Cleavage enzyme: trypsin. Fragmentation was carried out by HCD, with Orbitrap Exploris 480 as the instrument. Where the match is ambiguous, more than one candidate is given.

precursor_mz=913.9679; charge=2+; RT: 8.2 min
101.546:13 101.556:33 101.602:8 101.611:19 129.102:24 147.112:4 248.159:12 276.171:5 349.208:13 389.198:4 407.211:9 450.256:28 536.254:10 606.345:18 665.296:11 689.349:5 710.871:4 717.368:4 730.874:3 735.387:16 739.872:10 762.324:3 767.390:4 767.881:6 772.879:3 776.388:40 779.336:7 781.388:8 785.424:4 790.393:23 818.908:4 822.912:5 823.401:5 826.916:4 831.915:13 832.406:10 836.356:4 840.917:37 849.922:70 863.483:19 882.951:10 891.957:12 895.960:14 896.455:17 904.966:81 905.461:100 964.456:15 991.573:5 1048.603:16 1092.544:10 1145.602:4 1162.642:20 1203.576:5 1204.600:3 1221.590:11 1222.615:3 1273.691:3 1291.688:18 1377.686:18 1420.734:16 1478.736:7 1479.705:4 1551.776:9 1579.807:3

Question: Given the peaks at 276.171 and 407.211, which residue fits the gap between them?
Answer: A gap of 131.040 fits methionine (M), residue mass 131.040.

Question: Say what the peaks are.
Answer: 147.112 y1 +K; 248.159 y2 +T; 349.208 y3 +T; 450.256 y4 +T; 606.345 y6 +GV; 735.387 y7 +E; 863.483 y8 +K; 991.573 y9 +K; 1048.603 y10 +G; 1162.642 y11 +N; 1291.688 y12 +E; 1420.734 y13 +E; 710.871 y13(2+); 1551.776 y14 +M; 776.388 y14(2+); 849.922 y15(2+) +F; 276.171 b2 +KF; 407.211 b3 +M; 536.254 b4 +E; 665.296 b5 +E; 779.336 b6 +N; 836.356 b7 +G; 964.456 b8 +K; 1092.544 b9 +K; 1221.590 b10 +E; 1377.686 b12 +GV; 689.349 b12(2+); 1478.736 b13 +T; 739.872 b13(2+); 790.393 b14(2+) +T; 840.917 b15(2+) +T; 129.102 y1-H2O; 717.368 y7-H2O; 1145.602 y11-NH3; 1273.691 y12-H2O; 767.390 y14-H2O(2+); 767.881 y14-NH3(2+); 389.198 b3-H2O; 762.324 b6-NH3; 1203.576 b10-H2O; 730.874 b13-H2O(2+); 781.388 b14-H2O(2+); 831.915 b15-H2O(2+); 832.406 b15-NH3(2+); 904.966 p-H2O(2+); 905.461 p-NH3(2+)

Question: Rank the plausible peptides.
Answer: KFMEENGKKEGVTTTK (99%)

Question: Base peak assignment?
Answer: m/z 905.461 represents p-NH3(2+), namely the whole peptide after loss of ammonia.

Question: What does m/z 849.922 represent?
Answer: The signal at m/z 849.922 is annotated y15(2+): the last 15 residues (FMEENGKKEGVTTTK), charge 2+.

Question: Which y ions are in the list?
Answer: y1, y2, y3, y4, y6, y7, y8, y9, y10, y11, y12, y13, y14 and y15.

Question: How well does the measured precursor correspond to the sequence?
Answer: The m/z should be 913.9695 in theory, so the error is -1.7 ppm.